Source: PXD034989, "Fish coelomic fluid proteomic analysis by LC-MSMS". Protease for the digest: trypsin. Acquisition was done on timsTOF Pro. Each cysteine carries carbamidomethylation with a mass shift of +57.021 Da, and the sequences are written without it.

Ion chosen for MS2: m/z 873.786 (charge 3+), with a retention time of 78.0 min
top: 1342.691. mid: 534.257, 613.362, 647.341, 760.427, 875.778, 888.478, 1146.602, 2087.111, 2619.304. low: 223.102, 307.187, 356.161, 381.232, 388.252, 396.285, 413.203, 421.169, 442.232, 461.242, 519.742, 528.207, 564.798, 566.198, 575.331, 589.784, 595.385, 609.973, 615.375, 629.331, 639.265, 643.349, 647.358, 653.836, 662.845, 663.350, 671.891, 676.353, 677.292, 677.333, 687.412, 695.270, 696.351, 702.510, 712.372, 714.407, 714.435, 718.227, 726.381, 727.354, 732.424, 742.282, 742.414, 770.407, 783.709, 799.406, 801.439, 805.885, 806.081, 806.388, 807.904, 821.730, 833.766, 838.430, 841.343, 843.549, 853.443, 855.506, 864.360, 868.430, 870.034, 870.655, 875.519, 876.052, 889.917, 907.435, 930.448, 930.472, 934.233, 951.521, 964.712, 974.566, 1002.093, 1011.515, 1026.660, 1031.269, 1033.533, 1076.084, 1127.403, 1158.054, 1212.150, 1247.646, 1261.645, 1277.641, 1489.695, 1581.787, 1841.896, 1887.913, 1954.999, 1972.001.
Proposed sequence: SVSM[Oxidation]IILLTDGMPNSGVSSTPQIQK, very high, 99%
PTMs: oxidation on M4
Calculated monoisotopic mass: 2618.3295 Da
Matched intensity: 55%
Cleavages seen: 12 of 24
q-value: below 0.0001
Neutral mass: 2618.336 Da
Order taken from the database: S1-M4, L8-T9, D10-G11, P13-V17, P21-Q22, I23-K25
Matched peaks:
mz,ion
388.25,y3
613.36,y5
307.19,y5(2+)
714.41,y6
801.44,y7
888.48,y8
1342.69,y13
930.47,y18(2+)
421.17,b4
534.26,b5
647.34,b6
760.43,b7
974.57,b9
1146.60,b11
1277.64,b12
662.85,y13-H2O(2+)
663.35,y13-NH3(2+)
1841.90,y18-H2O
1955.00,y19-H2O
629.33,b6-H2O
742.41,b7-H2O
855.51,b8-H2O
1887.91,b19-H2O
461.24,internal SM[Oxidation]II